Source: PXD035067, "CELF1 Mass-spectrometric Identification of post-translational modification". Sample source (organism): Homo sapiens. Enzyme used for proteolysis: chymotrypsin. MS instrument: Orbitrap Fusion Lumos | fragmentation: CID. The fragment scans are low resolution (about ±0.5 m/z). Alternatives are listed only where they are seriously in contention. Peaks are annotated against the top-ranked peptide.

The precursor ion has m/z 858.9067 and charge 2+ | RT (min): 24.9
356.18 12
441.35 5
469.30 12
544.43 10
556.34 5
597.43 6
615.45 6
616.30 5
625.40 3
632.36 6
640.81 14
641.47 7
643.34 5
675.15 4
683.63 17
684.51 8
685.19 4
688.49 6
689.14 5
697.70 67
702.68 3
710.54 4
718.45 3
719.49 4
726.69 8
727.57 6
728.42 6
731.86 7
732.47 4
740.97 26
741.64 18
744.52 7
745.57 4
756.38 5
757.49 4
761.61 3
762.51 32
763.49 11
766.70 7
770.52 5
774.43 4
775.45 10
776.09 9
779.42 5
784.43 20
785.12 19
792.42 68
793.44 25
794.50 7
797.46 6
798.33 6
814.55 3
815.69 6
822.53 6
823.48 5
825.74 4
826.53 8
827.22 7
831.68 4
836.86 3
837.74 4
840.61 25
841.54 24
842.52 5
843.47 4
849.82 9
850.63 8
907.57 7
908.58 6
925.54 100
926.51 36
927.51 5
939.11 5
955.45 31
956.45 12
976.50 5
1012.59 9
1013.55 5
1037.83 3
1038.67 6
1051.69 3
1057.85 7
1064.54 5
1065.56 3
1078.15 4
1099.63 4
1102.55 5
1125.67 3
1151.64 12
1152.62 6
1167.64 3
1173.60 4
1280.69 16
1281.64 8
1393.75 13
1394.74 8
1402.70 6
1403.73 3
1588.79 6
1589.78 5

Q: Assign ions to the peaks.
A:
mz,ion
792.42,y7
955.45,y8
1102.55,y9
1173.60,y10
1402.70,y12
1588.79,y14
544.43,b5
615.45,b6
762.51,b7
925.54,b8
1151.64,b10
1280.69,b11
640.81,b11^2
1393.75,b12
697.70,b12^2
740.97,b13^2
784.43,b14^2
774.43,y7-18
597.43,b6-18
744.52,b7-18
907.57,b8-18
849.82,parent-18^2
763.49,b7 iso1
793.44,y7 iso1
926.51,b8 iso1
956.45,y8 iso1
1152.62,b10 iso1
1281.64,b11 iso1
1394.74,b12 iso1
1403.73,y12 iso1
1589.78,y14 iso1

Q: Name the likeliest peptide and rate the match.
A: KGETKAFYPEEISSM
Estimated confidence: firm, 99%

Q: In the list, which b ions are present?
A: b5, b6, b7, b8, b10, b11, b12, b13 and b14.